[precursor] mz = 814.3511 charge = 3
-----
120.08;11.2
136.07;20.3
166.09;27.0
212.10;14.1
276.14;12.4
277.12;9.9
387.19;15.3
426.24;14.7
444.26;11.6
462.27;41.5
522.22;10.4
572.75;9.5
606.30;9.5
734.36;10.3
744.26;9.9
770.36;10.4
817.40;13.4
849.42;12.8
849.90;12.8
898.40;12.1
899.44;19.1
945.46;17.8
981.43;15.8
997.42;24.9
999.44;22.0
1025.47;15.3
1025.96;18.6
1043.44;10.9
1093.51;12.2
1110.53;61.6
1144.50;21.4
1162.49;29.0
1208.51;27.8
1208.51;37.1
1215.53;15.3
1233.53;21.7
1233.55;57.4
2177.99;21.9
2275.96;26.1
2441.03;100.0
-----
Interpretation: GGDLTTHSETYAPNPRPDS[+79.9663]AQF
How sure: 0.90
Modified residues: phosphorylation on S19
Chemical formula: C101H150N29O40P
Calculated monoisotopic mass: 2440.0332 Da
Intensity explained: 65%
Bond coverage: 7 of 21
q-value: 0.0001
Measured neutral mass: 2440.031 Da
Residues the ladder does not order: G1-E9, P13-N14, P15-R16, P17-Q21
Peaks accounted for: {"120.08": "Imm-F", "136.07": "Imm-Y", "166.09": "y1", "212.10": "internal PN", "276.14": "y2-H2O", "277.12": "y2-NH3", "387.19": "internal GDLT", "572.75": "b11-H2O++", "744.26": "y6", "898.40": "b9", "899.44": "y8-H3PO4", "981.43": "b10-H2O", "997.42": "y8", "999.44": "b10", "1025.47": "b20-H3PO4++", "1110.53": "y10-H3PO4", "1144.50": "b11-H2O", "1162.49": "b11", "1208.51": "y10", "1215.53": "b12-H2O", "1233.53": "b12", "2177.99": "b21-H3PO4", "2275.96": "b21", "2441.03": "prec"}

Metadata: Digested with trypsin. Measurements were performed with TripleTOF 5600 as the instrument.